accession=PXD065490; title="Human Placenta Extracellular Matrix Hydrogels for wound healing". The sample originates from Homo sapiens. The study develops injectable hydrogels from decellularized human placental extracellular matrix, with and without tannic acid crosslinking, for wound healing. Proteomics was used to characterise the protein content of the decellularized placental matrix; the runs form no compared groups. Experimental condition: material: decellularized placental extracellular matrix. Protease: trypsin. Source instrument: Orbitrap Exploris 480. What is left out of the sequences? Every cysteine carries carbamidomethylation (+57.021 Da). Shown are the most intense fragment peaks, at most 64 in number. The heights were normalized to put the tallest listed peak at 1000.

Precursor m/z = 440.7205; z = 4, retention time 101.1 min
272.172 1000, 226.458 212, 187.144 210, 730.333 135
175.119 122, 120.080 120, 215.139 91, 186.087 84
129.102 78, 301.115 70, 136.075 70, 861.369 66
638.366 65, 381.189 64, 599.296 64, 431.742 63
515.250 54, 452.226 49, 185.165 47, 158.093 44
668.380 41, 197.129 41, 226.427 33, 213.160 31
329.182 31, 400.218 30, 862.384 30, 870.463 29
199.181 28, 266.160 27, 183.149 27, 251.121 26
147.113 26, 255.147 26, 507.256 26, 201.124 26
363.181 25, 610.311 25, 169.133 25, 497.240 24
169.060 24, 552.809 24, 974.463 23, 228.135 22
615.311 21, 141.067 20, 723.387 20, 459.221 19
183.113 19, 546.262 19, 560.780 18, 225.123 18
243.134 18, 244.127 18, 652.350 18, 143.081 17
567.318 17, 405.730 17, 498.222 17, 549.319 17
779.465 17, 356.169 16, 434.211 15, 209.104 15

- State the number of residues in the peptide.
  Residues: 15.

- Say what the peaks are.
  272.172 → y2
187.144 → a2
175.119 → y1
120.080 → imm(F)
215.139 → b2
186.087 → int. NA
301.115 → int. NAD
381.189 → int. HKD
515.250 → b5
452.226 → int. AHKD
158.093 → y1-NH3
197.129 → b2-H2O
329.182 → b3
400.218 → b4
870.463 → y7
266.160 → int. HK
255.147 → y2-NH3
610.311 → b6-H2O
497.240 → b5-H2O
228.135 → int. LN
723.387 → y6
244.127 → int. KD
652.350 → y5
498.222 → b5-NH3
356.169 → int. FAH
209.104 → int. AH

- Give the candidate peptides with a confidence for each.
  - TLNADLMMFAHKDPR, firm

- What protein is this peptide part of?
  Laminin subunit alpha-2 (LAMA2, P24043), residues 250 to 264.